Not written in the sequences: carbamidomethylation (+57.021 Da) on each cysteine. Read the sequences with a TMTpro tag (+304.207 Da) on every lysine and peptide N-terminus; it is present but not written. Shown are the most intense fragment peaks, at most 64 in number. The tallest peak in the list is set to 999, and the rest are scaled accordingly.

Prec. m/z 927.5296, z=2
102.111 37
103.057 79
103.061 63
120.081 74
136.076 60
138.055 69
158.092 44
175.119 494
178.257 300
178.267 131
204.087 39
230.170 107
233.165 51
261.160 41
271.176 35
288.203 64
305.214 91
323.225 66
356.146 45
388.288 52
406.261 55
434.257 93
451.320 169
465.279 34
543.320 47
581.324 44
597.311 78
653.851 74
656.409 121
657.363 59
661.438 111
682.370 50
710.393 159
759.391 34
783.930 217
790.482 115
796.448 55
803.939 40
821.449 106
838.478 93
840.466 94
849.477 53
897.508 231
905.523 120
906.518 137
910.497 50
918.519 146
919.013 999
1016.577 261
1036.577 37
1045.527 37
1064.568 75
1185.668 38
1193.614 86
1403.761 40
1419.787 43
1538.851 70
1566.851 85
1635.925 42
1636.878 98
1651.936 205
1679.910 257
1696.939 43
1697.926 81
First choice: EFTRPEEIIFLR
Confidence in the match: confident
Runners-up: none
PTMs: only the fixed ones; Theoretical neutral mass: 1853.0372 Da; Mass error: +4.0 ppm; Explained intensity: 58%; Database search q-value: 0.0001; Taxon: Mus musculus; Precursor neutral mass: 1853.045 Da; Order taken from the database: P5-E6
Peak assignments:
102.111 37 none
103.057 79 none
103.061 63 none
120.081 74 imm. F
136.076 60 none
138.055 69 none
158.092 44 y1-NH3
175.119 494 y1
178.257 300 none
178.267 131 none
204.087 39 none
230.170 107 none
233.165 51 int. IF-CO
261.160 41 int. IF
271.176 35 y2-NH3
288.203 64 y2
305.214 91 whole tag
323.225 66 none
356.146 45 int. PEE
388.288 52 none
406.261 55 a1
434.257 93 b1
451.320 169 none
465.279 34 none
543.320 47 none
581.324 44 b2
597.311 78 b7 2+
653.851 74 b8 2+
656.409 121 none
657.363 59 none
661.438 111 y5
682.370 50 b3
710.393 159 b9 2+
759.391 34 none
783.930 217 b10 2+
790.482 115 y6
796.448 55 none
803.939 40 none
821.449 106 b4-NH3
838.478 93 b4
840.466 94 b11 2+
849.477 53 none
897.508 231 none
905.523 120 none
906.518 137 none
910.497 50 none
918.519 146 p-H2O 2+
919.013 999 p-NH3 2+
1016.577 261 y8
1036.577 37 a6
1045.527 37 none
1064.568 75 b6
1185.668 38 none
1193.614 86 b7
1403.761 40 y11-NH3
1419.787 43 b9
1538.851 70 a10
1566.851 85 b10
1635.925 42 none
1636.878 98 none
1651.936 205 none
1679.910 257 none
1696.939 43 none
1697.926 81 none

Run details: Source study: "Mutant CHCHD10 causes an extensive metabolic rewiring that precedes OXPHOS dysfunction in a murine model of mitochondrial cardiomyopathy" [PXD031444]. Sampled organism(s): Mus musculus. Experimental condition: material: heart. The digesting enzyme was trypsin. MS instrument: Orbitrap Fusion Lumos | fragmentation: HCD.